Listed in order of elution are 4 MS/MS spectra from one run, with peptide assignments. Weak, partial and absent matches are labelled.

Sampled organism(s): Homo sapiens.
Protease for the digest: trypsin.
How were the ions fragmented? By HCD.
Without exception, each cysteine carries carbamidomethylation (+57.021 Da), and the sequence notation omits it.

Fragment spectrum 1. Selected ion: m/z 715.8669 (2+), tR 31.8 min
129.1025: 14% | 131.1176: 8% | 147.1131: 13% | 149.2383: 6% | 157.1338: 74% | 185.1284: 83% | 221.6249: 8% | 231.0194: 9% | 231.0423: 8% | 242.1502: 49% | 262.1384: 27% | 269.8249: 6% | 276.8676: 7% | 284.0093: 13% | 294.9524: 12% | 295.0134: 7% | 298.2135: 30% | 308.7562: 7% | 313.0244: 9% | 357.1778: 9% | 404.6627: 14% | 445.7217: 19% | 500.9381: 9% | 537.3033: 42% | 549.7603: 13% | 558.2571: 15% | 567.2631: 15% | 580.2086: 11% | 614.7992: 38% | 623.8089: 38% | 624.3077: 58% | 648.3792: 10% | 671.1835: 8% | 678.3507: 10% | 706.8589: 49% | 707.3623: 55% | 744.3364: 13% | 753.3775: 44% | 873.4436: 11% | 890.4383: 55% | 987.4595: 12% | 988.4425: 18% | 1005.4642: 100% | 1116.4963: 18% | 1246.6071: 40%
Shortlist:
* AILQN[Deamidated]HTDFKDK [99%]
PTMs: deamidation on N5
Formula: C63H99N17O21
Monoisotopic mass: 1429.7201 Da
Bonds covered: 8 of 11
Stretches of unproven order: A1-I2, T7-D8, F9-K10
Interpreted peaks: {"y1-H2O": 129.1025, "y1": 147.1131, "a2": 157.1338, "b2": 185.1284, "internal LQ": 242.1502, "y2": 262.1384, "b3": 298.2135, "internal LQN[Deamidated]": 357.1778, "y7++": 445.7217, "y4": 537.3033, "y9-H2O++": 558.2571, "y9++": 567.2631, "y10-H2O++": 614.7992, "y10++": 623.8089, "y10++ isotope": 624.3077, "b6": 678.3507, "parent-H2O++": 706.8589, "parent-H2O++ isotope": 707.3623, "y6": 753.3775, "y7": 890.4383, "y8-H2O": 987.4595, "y8-NH3": 988.4425, "y8": 1005.4642, "y9-NH3": 1116.4963, "y10": 1246.6071}

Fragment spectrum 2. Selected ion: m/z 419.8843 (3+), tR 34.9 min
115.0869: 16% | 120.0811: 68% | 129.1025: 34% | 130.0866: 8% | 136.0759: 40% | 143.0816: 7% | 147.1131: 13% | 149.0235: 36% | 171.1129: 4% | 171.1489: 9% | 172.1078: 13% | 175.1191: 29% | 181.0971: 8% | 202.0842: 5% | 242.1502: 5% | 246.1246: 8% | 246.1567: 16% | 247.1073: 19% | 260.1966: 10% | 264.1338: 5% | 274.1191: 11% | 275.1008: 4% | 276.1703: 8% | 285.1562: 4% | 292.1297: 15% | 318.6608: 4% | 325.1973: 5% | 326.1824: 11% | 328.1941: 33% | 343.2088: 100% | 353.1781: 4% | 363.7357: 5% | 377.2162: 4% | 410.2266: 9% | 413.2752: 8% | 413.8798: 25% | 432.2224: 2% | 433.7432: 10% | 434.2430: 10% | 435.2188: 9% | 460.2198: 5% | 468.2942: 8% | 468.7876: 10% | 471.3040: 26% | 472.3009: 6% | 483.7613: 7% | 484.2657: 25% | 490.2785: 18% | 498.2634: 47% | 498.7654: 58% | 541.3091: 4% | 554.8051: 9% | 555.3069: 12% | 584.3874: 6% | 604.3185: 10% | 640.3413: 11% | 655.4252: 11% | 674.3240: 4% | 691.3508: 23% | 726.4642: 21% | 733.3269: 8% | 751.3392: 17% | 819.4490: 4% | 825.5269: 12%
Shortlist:
* QYFKSNFPAR [99%]
PTMs: none
Formula: C59H84N16O15
Monoisotopic mass: 1256.6302 Da
Bonds covered: 8 of 9
Stretches of unproven order: Q1-Y2
Interpreted peaks: {"imm F": 120.0811, "imm Y": 136.0759, "y3++": 172.1078, "y1": 175.1191, "internal SN": 202.0842, "y2": 246.1567, "a2": 264.1338, "b2-H2O": 274.1191, "b2-NH3": 275.1008, "internal FK": 276.1703, "b2": 292.1297, "b5-H2O++": 318.6608, "y3-H2O": 325.1973, "y3-NH3": 326.1824, "y3": 343.2088, "y7++": 410.2266, "parent-H2O+++": 413.8798, "y8++": 483.7613, "y4": 490.2785, "y5": 604.3185, "y6-NH3": 674.3240, "y6": 691.3508, "b6-NH3": 751.3392, "y7": 819.4490}

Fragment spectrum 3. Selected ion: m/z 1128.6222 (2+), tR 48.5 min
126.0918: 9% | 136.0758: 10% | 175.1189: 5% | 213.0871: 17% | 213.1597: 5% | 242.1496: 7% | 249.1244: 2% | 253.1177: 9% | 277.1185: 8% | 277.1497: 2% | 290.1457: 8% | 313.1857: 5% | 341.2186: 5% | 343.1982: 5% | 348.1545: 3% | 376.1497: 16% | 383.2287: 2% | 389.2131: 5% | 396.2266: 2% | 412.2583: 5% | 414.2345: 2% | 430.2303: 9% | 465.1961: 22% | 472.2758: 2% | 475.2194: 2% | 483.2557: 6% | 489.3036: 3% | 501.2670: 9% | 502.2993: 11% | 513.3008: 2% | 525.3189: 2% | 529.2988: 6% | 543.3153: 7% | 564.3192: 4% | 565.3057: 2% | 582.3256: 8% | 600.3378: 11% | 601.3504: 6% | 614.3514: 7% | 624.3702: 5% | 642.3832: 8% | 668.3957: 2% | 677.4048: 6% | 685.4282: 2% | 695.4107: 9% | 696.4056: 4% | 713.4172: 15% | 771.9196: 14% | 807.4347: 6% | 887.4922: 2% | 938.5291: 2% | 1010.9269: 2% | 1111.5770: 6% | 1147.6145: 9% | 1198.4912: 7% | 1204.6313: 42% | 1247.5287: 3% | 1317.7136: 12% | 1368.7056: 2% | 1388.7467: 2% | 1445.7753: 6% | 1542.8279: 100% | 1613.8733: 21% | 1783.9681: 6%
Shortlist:
* VISTAK[Carbamyl]APGAIGPYSQAVLVDR [50%]
* [Carbamyl]-VISTAKAPGAIGPYSQAVLVDR [45%]
Interpreted peaks (first sequence): {"imm Y": 136.0758, "y1": 175.1189, "b2": 213.1597, "internal GAI": 242.1496, "y2": 290.1457, "internal PYS": 348.1545, "b4-H2O": 383.2287, "y3": 389.2131, "internal PGAIG": 396.2266, "internal QAVL": 412.2583, "b5": 472.2758, "y4": 502.2993, "b7-H2O": 696.4056, "y15++": 771.9196, "y16++": 807.4347, "y8": 887.4922, "y10": 1147.6145, "y11": 1204.6313, "y12": 1317.7136, "y13": 1388.7467, "y14": 1445.7753, "y15": 1542.8279, "y16": 1613.8733}

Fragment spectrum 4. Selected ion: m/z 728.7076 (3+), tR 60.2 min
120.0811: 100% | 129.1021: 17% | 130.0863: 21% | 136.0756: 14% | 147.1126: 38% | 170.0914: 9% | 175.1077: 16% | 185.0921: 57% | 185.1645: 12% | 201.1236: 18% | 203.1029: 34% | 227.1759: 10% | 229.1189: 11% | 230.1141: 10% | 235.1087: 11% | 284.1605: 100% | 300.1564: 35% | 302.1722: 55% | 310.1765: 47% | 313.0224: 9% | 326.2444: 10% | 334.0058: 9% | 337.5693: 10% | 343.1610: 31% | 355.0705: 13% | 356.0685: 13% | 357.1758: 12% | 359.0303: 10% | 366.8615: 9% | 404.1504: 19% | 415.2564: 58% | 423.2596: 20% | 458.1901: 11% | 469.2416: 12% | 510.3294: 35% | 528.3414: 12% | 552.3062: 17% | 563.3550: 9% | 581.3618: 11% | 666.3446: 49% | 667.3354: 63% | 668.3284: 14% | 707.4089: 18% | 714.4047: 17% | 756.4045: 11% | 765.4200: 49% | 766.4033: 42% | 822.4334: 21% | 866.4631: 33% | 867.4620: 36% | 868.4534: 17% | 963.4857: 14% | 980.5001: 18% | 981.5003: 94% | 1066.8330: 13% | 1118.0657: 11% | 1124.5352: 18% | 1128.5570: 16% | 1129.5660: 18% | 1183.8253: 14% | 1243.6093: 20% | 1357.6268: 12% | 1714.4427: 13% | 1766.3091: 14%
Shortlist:
* TTVLLADINDFN[Deamidated]TVNEIYK [80%]
* TTVLLADINDFNTVN[Deamidated]EIYK [10%]
* TTVLLADIN[Deamidated]DFNTVNEIYK [10%]
Interpreted peaks (first sequence): {"imm F": 120.0811, "y1-H2O": 129.1021, "y1-NH3": 130.0863, "imm Y": 136.0756, "y1": 147.1126, "a2": 175.1077, "b2-H2O": 185.0921, "internal TV": 201.1236, "b2": 203.1029, "internal LL": 227.1759, "internal DI": 229.1189, "b3-H2O": 284.1605, "internal LAD": 300.1564, "b3": 302.1722, "y2": 310.1765, "internal VLL": 326.2444, "internal DIN": 343.1610, "internal NEI": 357.1758, "b4": 415.2564, "y3": 423.2596, "internal DIND": 458.1901, "b5-H2O": 510.3294, "b5": 528.3414, "y4": 552.3062, "b6-H2O": 581.3618, "y5": 666.3446, "b7": 714.4047, "y6": 765.4200, "y7": 866.4631, "y7 isotope": 867.4620, "y8-H2O": 963.4857, "y8": 981.5003, "y9": 1128.5570, "y9 isotope": 1129.5660, "y11": 1357.6268}